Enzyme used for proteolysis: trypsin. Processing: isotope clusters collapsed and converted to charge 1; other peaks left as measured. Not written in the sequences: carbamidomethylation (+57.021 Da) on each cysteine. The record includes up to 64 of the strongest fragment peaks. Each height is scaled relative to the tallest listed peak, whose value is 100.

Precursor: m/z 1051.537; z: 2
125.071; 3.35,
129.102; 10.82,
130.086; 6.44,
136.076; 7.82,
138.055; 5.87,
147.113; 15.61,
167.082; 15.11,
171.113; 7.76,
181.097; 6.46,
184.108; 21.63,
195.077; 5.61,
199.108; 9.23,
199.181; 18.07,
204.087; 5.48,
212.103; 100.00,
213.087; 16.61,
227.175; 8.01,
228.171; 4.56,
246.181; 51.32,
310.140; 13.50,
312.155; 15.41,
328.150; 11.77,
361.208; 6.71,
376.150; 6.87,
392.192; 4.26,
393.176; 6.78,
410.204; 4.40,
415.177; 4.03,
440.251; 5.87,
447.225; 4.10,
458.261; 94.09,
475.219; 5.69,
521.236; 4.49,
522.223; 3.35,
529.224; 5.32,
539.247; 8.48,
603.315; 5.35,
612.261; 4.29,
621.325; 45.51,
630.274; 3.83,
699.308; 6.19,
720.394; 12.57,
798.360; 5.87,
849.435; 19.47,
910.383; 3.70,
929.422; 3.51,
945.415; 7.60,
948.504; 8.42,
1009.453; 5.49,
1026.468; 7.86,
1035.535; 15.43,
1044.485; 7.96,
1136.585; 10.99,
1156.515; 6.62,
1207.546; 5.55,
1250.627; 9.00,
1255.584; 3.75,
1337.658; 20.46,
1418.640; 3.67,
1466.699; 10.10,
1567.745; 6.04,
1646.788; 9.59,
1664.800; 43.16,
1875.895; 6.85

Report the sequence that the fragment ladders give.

For the precursor at m/z 1051.537 in charge state 2+, the neutral mass is 2101.059 Da.

y ladder, read from the C-terminal end, beginning with water plus a proton (19.018):
y1 147.113: +128.095 = K
y2 246.181: +99.068 = V
y3 361.208: +115.027 = D
y4 458.261: +97.053 = P
y5 621.325: +163.064 = Y
y6 720.394: +99.069 = V
y7 849.435: +129.041 = E
y8 948.504: +99.069 = V
y9 1035.535: +87.031 = S
y10 1136.585: +101.050 = T
y11 1250.627: +114.042 = N
y12 1337.658: +87.031 = S
y13 1466.699: +129.041 = E
y14 1567.745: +101.046 = T
y15 1664.800: +97.055 = P
y17 1875.895: +211.095 = possibly N + P (order not shown)
Intact peptide (MH+) less the final y ion: 226.17 = a gap consistent with L/I + L/I

Combined: (226.17 Da)(211.095 Da)PTESNTSVEVYPDVK. These steps give only the mass of each gap.

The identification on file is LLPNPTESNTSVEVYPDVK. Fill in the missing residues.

LL weighs 226.168, for the gap of 226.17.
PN weighs 211.096, for the gap of 211.095.
The peptide's calculated mass is 2101.058 Da.

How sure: near certain, 99%
Assigned peaks: y1-H2O (129.102), y1-NH3 (130.086), imm. Y (136.076), y1 (147.113), PT-CO internal (171.113), PT-H2O internal (181.097), PN-CO internal (184.108), PT internal (199.108), a2 (199.181), PN internal (212.103), PD internal (213.087), b2 (227.175), y2-H2O (228.171), y2 (246.181), PTE-H2O internal (310.140), PDV internal (312.155), PTE internal (328.150), y3 (361.208), YPD internal (376.150), PNPT internal (410.204), PTES internal (415.177), y4-H2O (440.251), y4 (458.261), VYPD internal (475.219), PTESN internal (529.224), PNPTE internal (539.247), y5-H2O (603.315), y5 (621.325), PTESNT internal (630.274), y6 (720.394), y7 (849.435), y8 (948.504), y9 (1035.535), y10 (1136.585), y11 (1250.627), y12 (1337.658), y13 (1466.699), y14 (1567.745), y15-H2O (1646.788), y15 (1664.800), y17 (1875.895)